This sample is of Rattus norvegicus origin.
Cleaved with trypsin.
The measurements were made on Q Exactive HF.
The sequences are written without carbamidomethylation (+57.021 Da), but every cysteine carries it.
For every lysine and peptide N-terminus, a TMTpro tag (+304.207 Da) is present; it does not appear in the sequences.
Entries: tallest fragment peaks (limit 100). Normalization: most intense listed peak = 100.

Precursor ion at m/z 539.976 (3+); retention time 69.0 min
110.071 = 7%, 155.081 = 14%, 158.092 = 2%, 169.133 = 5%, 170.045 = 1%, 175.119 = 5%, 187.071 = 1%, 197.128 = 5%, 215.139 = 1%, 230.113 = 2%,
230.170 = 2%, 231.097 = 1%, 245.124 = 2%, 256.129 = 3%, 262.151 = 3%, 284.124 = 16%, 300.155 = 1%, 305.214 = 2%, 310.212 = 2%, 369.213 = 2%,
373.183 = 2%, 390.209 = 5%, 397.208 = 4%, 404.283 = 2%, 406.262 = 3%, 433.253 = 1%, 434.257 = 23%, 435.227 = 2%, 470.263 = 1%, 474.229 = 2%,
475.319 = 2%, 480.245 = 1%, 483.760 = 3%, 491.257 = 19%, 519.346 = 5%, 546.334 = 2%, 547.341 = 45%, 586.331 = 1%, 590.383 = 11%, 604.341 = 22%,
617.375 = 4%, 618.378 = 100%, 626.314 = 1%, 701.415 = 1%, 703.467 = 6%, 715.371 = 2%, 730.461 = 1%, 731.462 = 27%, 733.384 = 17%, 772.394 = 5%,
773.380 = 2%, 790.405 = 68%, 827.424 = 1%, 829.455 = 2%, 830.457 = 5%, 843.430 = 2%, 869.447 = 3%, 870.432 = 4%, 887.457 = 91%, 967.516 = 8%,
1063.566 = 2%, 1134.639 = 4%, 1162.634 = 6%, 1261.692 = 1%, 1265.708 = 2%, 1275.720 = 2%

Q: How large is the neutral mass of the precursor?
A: The value is 1616.906 Da, the product of (m/z − 1.00728) and 3.

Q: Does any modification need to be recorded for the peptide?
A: Modifications to report: none.

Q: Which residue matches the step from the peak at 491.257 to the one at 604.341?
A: A residue mass of 113.084, that of leucine or isoleucine (L/I), matches the observed gap of 113.084.

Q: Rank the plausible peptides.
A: ELALPGELTQSR
Posterior probability: 99%
Close rivals: -

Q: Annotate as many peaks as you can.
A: 175.12 y1, 262.15 y2, 390.21 y3, 491.26 y4, 604.34 y5, 733.38 y6, 790.41 y7, 887.46 y8, 434.26 b1, 547.34 b2, 618.38 b3, 731.46 b4, 158.09 y1-17, 245.12 y2-17, 373.18 y3-17, 474.23 y4-17, 586.33 y5-18, 715.37 y6-18, 772.39 y7-18, 773.38 y7-17, 869.45 y8-18, 870.43 y8-17, 435.23 y8-18^2, 406.26 a1, 519.35 a2, 590.38 a3, 703.47 a4, 155.08 int. PG, 187.07 int. GE, 197.13 int. LT-18, 215.14 int. LT, 230.11 int. TQ, 284.12 int. PGE, 300.16 int. GEL, 397.21 int. LPGE, 626.31 int. PGELTQ, 305.21 whole tag